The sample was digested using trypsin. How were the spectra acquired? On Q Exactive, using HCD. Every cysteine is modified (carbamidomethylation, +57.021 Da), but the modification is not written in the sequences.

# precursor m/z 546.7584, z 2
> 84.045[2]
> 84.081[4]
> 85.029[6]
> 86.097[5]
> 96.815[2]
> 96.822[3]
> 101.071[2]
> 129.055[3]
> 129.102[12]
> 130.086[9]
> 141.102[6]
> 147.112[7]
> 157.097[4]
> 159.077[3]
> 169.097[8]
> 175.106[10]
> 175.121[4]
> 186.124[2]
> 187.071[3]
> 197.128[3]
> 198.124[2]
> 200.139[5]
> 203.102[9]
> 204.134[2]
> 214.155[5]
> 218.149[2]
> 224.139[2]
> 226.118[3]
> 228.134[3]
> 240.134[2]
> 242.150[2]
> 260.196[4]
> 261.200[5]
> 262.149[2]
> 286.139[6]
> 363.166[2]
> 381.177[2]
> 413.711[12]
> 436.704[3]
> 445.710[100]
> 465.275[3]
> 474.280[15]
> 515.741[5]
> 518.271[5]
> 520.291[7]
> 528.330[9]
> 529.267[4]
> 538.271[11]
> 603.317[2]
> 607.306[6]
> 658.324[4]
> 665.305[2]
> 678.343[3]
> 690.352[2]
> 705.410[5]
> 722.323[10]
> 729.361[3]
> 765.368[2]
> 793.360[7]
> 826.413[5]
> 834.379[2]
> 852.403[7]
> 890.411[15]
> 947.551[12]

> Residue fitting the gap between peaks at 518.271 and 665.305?
The difference is 147.034, which corresponds to methionine (M) with oxidation, residue mass 147.035.

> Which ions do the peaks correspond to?
175.121 → y1
518.271 → y5
665.305 → y6
722.323 → y7
793.360 → y8
890.411 → y9
445.710 → y9++
203.102 → b2
658.324 → y7-CH4SO
729.361 → y8-CH4SO
826.413 → y9-CH4SO
413.711 → y9-CH4SO++
436.704 → y9-H2O++
175.106 → a2
226.118 → PAG internal

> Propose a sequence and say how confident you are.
{"TTPAGM[+15.9949]SAANR": "near certain"}

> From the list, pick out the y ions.
y1, y5, y6, y7, y8 and y9.

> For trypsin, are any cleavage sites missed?
Missed cleavages: none.